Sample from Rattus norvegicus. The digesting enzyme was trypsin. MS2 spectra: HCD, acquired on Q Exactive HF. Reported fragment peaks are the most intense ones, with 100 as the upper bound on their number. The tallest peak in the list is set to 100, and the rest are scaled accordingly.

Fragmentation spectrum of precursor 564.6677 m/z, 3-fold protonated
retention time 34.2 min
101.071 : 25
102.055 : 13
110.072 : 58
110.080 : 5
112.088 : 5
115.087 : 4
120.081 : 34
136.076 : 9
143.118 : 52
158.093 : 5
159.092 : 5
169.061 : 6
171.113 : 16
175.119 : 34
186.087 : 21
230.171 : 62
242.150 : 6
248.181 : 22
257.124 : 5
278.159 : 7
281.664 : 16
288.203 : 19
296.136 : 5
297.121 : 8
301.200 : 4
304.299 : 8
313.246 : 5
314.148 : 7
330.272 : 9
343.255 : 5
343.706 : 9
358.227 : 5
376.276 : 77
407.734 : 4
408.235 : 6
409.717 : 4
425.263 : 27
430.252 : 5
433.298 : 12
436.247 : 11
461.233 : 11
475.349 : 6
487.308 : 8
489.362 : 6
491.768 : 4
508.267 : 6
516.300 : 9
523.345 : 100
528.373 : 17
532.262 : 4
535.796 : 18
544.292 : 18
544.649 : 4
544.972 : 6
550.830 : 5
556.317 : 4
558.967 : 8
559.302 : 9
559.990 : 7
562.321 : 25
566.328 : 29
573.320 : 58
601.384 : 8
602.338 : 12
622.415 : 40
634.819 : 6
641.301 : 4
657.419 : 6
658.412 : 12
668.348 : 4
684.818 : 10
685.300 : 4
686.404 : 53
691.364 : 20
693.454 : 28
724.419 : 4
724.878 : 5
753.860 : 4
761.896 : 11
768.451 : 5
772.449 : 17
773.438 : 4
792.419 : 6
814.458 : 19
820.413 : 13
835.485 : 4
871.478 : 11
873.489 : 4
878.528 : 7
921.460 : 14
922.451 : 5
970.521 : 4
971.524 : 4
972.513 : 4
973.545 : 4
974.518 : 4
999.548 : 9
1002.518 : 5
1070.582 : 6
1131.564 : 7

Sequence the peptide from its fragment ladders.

At charge 3+, a precursor m/z of 564.6677 gives a neutral mass of 1690.981 Da.

Reading the y ions from the C-terminus, with water plus a proton (19.018) as the start:
y1 376.276: +357.258 = K(+229.16)
y2 523.345: +147.069 = F
y3 622.415: +99.070 = V
y4 693.454: +71.039 = A
y6 878.528: +185.074 = possibly A + N, or G + Q
From the final y ion to the whole peptide (MH+): 813.46 = residues left unassigned

The b series is read from the N-terminus and starts from a proton (1.007):
b1 358.227: +357.220 = Q with the terminal +229.16
b3 516.300: +158.073 = possibly A + S, or G + T
b4 573.320: +57.020 = G
b5 686.404: +113.084 = L/I
b6 814.458: +128.054 = Q
b7 871.478: +57.020 = G
b8 999.548: +128.070 = Q
b9 1070.582: +71.034 = A
Last b -> MH+ - H2O (whole peptide): 603.40 = residues left unassigned

Putting the steps together: (tmt)-Q<158.073>GLQGQAVFK(tmt). This is not a full sequence. L = Leu or Ile.

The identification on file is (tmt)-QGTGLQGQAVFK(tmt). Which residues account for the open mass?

The gap of 158.073 is GT, calculated 158.069.
Its calculated mass is 1690.977 Da, and the precursor gives 1690.981.

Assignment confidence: very strong
Ions assigned: y2 (523.345), y1 (376.276), whole tag (230.171), b4 (573.320), b5 (686.404), y3 (622.415), imm. F (120.081), y4 (693.454), imm. Q (101.071), b6 (814.458), a5 (658.412), b7 (871.478), b3 (516.300), b8 (999.548), y6 (878.528), int. QGQ (314.148), b9 (1070.582), int. GQA (257.124), b1 (358.227)